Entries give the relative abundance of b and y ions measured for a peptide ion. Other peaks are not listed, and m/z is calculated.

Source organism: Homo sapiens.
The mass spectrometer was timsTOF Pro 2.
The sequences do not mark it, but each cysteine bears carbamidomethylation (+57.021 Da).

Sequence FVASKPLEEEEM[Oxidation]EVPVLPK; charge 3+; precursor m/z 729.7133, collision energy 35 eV
Masse 244.17, Int. 75 = y2
Masse 247.14, Int. 44 = b2
Masse 405.21, Int. 46 = b4
Masse 464.76, Int. 81 = y8++
Masse 501.27, Int. 61 = b9++
Masse 533.31, Int. 51 = b5
Masse 553.37, Int. 100 = y5
Masse 565.79, Int. 54 = b10++
Masse 630.31, Int. 72 = b11++
Masse 652.44, Int. 73 = y6
Masse 768.35, Int. 47 = b13++
Masse 781.48, Int. 32 = y7
Masse 872.49, Int. 31 = b8
Masse 891.96, Int. 66 = y15++
Masse 928.52, Int. 37 = y8
Masse 971.00, Int. 57 = y17++
Masse 972.49, Int. 31 = b17++
Masse 1001.53, Int. 42 = b9
Masse 1021.01, Int. 35 = b18++
Masse 1130.57, Int. 82 = b10
Masse 1186.60, Int. 40 = y10
Masse 1259.62, Int. 44 = b11

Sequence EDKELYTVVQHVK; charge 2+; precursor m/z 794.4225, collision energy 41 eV
Masse 246.18, Int. 56 = y2
Masse 383.24, Int. 100 = y3
Masse 502.21, Int. 47 = b4
Masse 511.30, Int. 40 = y4
Masse 610.37, Int. 57 = y5
Masse 615.30, Int. 50 = b5
Masse 709.44, Int. 63 = y6
Masse 778.36, Int. 46 = b6
Masse 810.48, Int. 37 = y7
Masse 879.41, Int. 32 = b7
Masse 973.55, Int. 43 = y8
Masse 1086.63, Int. 35 = y9
Masse 1215.67, Int. 11 = y10

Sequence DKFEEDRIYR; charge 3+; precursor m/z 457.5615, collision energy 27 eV
Masse 304.19, Int. 14 = y4++
Masse 338.18, Int. 12 = y2
Masse 361.70, Int. 10 = y5++
Masse 391.20, Int. 6 = b3
Masse 426.22, Int. 13 = y6++
Masse 451.27, Int. 10 = y3
Masse 490.74, Int. 24 = y7++
Masse 520.24, Int. 2 = b4
Masse 564.28, Int. 100 = y8++
Masse 628.33, Int. 13 = y9++
Masse 649.28, Int. 4 = b5
Masse 764.31, Int. 7 = b6

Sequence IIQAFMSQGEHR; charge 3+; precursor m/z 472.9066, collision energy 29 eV
Masse 312.18, Int. 35 = y2
Masse 355.23, Int. 30 = b3
Masse 357.17, Int. 71 = y6++
Masse 441.22, Int. 48 = y3
Masse 496.22, Int. 46 = y8++
Masse 498.24, Int. 78 = y4
Masse 531.74, Int. 100 = y9++
Masse 595.77, Int. 53 = y10++
Masse 626.30, Int. 69 = y5
Masse 652.31, Int. 81 = y11++
Masse 713.33, Int. 66 = y6
Masse 844.37, Int. 55 = y7
Masse 991.44, Int. 33 = y8
Masse 1062.48, Int. 11 = y9

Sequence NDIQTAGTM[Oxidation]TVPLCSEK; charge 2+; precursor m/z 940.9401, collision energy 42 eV
Masse 230.08, Int. 57 = b2
Masse 343.16, Int. 100 = b3
Masse 471.22, Int. 21 = b4
Masse 572.27, Int. 31 = b5
Masse 636.30, Int. 58 = y5
Masse 643.30, Int. 36 = b6
Masse 700.33, Int. 40 = b7
Masse 733.35, Int. 57 = y6
Masse 801.37, Int. 32 = b8
Masse 832.42, Int. 54 = y7
Masse 948.41, Int. 29 = b9
Masse 1049.46, Int. 21 = b10
Masse 1148.53, Int. 26 = b11
Masse 1238.58, Int. 38 = y11

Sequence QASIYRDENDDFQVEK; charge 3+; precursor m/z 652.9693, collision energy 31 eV
Masse 276.16, Int. 33 = y2
Masse 287.14, Int. 24 = b3
Masse 375.22, Int. 54 = y3
Masse 383.19, Int. 51 = y6++
Masse 482.23, Int. 24 = b8++
Masse 503.28, Int. 36 = y4
Masse 539.25, Int. 35 = b9++
Masse 562.25, Int. 100 = y9++
Masse 563.28, Int. 37 = b5
Masse 650.35, Int. 24 = y5
Masse 654.28, Int. 22 = b11++
Masse 765.38, Int. 10 = y6
Masse 779.34, Int. 26 = y12++
Masse 835.89, Int. 48 = y13++
Masse 841.38, Int. 35 = b14++
Masse 879.40, Int. 35 = y14++
Masse 880.40, Int. 21 = y7
Masse 914.92, Int. 41 = y15++
Masse 963.45, Int. 32 = b8
Masse 994.45, Int. 19 = y8
Masse 1077.50, Int. 35 = b9
Masse 1123.49, Int. 29 = y9
Masse 1238.52, Int. 28 = y10

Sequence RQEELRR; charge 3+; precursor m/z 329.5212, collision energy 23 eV
Masse 222.66, Int. 99 = y3++
Masse 272.13, Int. 49 = b4++
Masse 285.17, Int. 55 = b2
Masse 287.18, Int. 50 = y4++
Masse 351.70, Int. 67 = y5++
Masse 406.72, Int. 14 = b6++
Masse 414.21, Int. 46 = b3
Masse 415.73, Int. 100 = y6++
Masse 444.30, Int. 48 = y3
Masse 543.25, Int. 76 = b4
Masse 573.35, Int. 33 = y4
Masse 656.34, Int. 64 = b5
Masse 830.45, Int. 51 = y6

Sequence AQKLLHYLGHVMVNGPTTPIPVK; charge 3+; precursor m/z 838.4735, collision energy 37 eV
Masse 246.18, Int. 76 = y2
Masse 328.20, Int. 69 = b3
Masse 343.23, Int. 69 = y3
Masse 441.28, Int. 80 = b4
Masse 484.29, Int. 100 = b8++
Masse 553.37, Int. 19 = y5
Masse 554.37, Int. 54 = b5
Masse 581.33, Int. 76 = b10++
Masse 630.86, Int. 71 = b11++
Masse 745.92, Int. 72 = b13++
Masse 773.92, Int. 50 = y15++
Masse 802.94, Int. 69 = b14++
Masse 852.52, Int. 62 = y8
Masse 854.49, Int. 33 = b7
Masse 909.54, Int. 33 = y9
Masse 1023.58, Int. 52 = y10
Masse 1024.59, Int. 79 = b9
Masse 1122.65, Int. 34 = y11
Masse 1161.65, Int. 49 = b10
Masse 1253.69, Int. 34 = y12
Masse 1260.72, Int. 65 = b11

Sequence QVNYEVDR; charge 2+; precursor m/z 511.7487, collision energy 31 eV
Masse 342.18, Int. 76 = b3
Masse 389.21, Int. 94 = y3
Masse 505.24, Int. 75 = b4
Masse 518.26, Int. 49 = y4
Masse 681.32, Int. 100 = y5
Masse 733.35, Int. 59 = b6
Masse 795.36, Int. 86 = y6
Masse 848.38, Int. 22 = b7
Masse 894.43, Int. 46 = y7